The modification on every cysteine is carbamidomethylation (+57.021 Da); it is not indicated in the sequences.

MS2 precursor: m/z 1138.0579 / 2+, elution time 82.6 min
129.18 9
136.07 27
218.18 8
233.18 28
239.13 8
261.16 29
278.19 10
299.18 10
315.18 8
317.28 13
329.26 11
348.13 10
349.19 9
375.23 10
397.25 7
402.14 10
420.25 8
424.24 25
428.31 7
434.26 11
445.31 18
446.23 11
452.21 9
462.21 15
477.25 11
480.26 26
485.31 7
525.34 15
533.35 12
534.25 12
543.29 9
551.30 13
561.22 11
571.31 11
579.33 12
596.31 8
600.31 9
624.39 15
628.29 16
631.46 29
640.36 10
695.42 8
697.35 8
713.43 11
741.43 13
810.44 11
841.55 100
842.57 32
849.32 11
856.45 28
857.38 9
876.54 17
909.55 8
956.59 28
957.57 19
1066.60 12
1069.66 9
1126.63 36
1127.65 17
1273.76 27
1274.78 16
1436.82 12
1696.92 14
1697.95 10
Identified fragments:
y2+ +AK 218.18
y3+ +V 317.28
y4+ +Q 445.31
y5+ +W 631.46
y7+ +PI 841.55
y8+ +D 956.59
y9+ +I 1069.66
y10+ +G 1126.63
y11+ +F 1273.76
y12+ +Y 1436.82
y14+ +PY 1696.92
b5+ 480.26
b6+ +V 579.33
y1-H2O+ 129.18
y3-H2O+ 299.18
y4-NH3+ 428.31
b3-H2O+ 348.13
b5-H2O+ 462.21
b6-H2O+ 561.22
a5+ 452.21
a6+ 551.30
imm(Y) 136.07
y7+ isotope 842.57
y8+ isotope 957.57
y10+ isotope 1127.65
y11+ isotope 1274.78
y14+ isotope 1697.95
What it could be:
* DSYGGVPYYFGIDPIWQVAK 99%
Share of listed intensity explained: 54%
Cleavages seen: 12 of 19
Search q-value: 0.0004
Observed mass: 2274.101 Da
Order not fixed by the main ion series: D1-G5, P7-Y8, P14-I15, A19-K20

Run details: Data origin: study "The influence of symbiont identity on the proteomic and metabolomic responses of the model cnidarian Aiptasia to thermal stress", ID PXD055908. The sample was obtained from Exaiptasia diaphana. Experimental condition: material: host tissue fraction (symbionts removed). Digestion enzyme: trypsin. Spectra were recorded on Orbitrap Fusion Lumos using HCD fragmentation. Fragment masses are of low resolution, good to about 0.5 m/z.